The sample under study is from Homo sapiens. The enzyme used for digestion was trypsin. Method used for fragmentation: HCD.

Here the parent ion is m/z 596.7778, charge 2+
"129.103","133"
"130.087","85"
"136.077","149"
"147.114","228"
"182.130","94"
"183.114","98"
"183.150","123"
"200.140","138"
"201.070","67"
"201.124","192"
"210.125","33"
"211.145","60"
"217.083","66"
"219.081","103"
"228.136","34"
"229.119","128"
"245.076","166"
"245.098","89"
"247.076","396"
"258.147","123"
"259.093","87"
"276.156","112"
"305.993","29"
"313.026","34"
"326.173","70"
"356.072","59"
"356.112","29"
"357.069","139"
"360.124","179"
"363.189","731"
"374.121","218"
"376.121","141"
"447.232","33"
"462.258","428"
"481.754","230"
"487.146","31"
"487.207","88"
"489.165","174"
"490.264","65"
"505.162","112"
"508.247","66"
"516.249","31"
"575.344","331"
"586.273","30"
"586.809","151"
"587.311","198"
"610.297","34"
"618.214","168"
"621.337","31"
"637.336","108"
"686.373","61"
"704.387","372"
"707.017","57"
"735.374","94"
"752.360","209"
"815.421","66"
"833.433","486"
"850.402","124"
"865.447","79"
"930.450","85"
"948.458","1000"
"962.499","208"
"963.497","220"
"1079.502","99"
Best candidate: (+42.01)-AMDEEIVSEK
Conf.: 99%
Modified residues: acetylation on the N-terminus
Chemical formula: C49H81N11O21S
Source protein: Sodium/hydrogen exchanger 6 (SLC9A6, Q92581)
Location: 52-61
Species: Homo sapiens
Measured neutral mass: 1191.541 Da
Residues whose order the peaks leave open: none
Marked peaks: 129.103 -> y1-H2O, 130.087 -> y1-NH3, 147.114 -> y1, 217.083 -> internal SE, 219.081 -> internal MD-CO, 245.076 -> internal DE, 245.098 -> b2, 247.076 -> internal MD, 258.147 -> y2-H2O, 259.093 -> internal EE, 276.156 -> y2, 356.112 -> internal DEE-H2O, 360.124 -> b3, 363.189 -> y3, 374.121 -> internal DEE, 376.121 -> internal MDE, 462.258 -> y4, 487.207 -> internal DEEI, 489.165 -> b4, 505.162 -> internal MDEE, 575.344 -> y5, 618.214 -> b5, 686.373 -> y6-H2O, 704.387 -> y6, 815.421 -> y7-H2O, 833.433 -> y7, 930.450 -> y8-H2O, 948.458 -> y8, 1079.502 -> y9